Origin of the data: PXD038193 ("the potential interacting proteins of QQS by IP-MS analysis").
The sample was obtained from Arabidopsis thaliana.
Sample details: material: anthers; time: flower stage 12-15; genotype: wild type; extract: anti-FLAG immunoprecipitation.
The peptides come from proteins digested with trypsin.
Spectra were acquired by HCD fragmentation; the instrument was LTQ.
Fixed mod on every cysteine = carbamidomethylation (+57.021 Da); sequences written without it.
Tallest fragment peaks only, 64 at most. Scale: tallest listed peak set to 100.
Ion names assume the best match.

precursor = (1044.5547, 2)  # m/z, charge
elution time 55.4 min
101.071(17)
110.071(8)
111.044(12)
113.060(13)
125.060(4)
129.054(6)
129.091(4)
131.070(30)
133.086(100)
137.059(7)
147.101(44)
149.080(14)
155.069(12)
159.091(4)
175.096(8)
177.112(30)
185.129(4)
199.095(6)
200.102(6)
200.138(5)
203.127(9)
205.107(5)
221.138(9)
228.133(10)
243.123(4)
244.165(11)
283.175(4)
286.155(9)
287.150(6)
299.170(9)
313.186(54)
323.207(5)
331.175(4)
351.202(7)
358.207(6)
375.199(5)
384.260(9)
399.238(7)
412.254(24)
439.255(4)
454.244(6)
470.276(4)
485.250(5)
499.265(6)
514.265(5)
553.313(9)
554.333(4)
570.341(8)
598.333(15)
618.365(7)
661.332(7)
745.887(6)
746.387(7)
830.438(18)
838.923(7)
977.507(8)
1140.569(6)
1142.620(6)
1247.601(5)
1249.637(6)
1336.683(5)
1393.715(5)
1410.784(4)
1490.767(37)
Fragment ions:
244.17 y2 +PK
358.21 y3 +N
618.37 y5 +FL
830.44 y7 +PD
977.51 y8 +F
1140.57 y9 +Y
1336.68 y11 +PV
1393.72 y12 +G
1490.77 y13 +P
745.89 y13 2+
838.92 y14 2+ +W
185.13 b2 +LA
313.19 b3 +Q
412.25 b4 +V
598.33 b5 +W
384.26 a4
570.34 a5
299.17 internal-AQV
351.20 internal-PGPV
375.20 internal-FLN
485.25 internal-AQVW
514.27 internal-PGPVY
661.33 internal-PGPVYF
101.07 imm. Q
159.09 imm. W
746.39 y13 2+ iso1
Interpretation: LAQVWPGPVYFPDFLNPK
Est. probability: 99%
Not ruled out: none
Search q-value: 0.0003; Neutral mass: 2087.095 Da; Order not shown by the fragments: L1-A2, P8-V9, P12-D13, F14-L15, P17-K18